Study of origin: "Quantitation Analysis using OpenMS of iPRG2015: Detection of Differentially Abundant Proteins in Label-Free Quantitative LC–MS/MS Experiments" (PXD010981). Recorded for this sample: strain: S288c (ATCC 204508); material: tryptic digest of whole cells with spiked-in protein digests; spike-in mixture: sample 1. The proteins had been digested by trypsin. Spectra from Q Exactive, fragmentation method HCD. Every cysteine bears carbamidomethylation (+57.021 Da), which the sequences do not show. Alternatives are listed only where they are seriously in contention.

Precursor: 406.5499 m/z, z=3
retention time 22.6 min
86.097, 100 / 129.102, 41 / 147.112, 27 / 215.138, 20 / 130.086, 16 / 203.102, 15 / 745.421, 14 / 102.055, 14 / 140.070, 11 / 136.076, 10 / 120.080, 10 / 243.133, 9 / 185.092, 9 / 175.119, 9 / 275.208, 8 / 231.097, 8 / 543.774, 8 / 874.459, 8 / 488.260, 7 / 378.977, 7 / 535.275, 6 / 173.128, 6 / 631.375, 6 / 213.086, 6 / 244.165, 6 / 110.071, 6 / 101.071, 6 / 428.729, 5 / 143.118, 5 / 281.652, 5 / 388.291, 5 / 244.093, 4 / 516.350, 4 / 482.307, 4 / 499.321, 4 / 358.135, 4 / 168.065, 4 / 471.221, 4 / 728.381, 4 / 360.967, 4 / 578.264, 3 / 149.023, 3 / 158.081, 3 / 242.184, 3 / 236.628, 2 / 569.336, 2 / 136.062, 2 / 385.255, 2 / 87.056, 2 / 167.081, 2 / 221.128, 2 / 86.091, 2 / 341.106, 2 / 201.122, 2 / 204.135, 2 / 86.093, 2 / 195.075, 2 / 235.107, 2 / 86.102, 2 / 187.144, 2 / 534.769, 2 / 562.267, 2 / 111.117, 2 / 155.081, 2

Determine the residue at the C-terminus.
Lysine, written K.

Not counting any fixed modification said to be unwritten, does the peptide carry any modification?
No.

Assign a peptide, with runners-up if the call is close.
IETENDQLKK
Probability correct: 0.99

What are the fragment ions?
immonium L/I	86.097
immonium N	87.056
immonium Q	101.071
immonium E	102.055
y1-18	129.102
y1-17	130.086
y1	147.112
int. ET-28	203.102
int. ET-18	213.086
a2	215.138
int. ET	231.097
int. LK	242.184
b2	243.133
int. EN	244.093
y2	275.208
int. NDQ	358.135
y3	388.291
y7-18^2	428.729
int. NDQL	471.221
y8^2	488.260
y4-17	499.321
y4	516.350
y9-18^2	543.774
y5	631.375
y6	745.421
y7	874.459

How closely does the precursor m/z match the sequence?
-1.7 ppm, based on a calculated m/z of 406.5506.

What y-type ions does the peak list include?
y1, y2, y3, y4, y5, y6, y7 and y8.

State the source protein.
Myosin tail region-interacting protein MTI1 (BBC1, P47068), residues 244 to 253.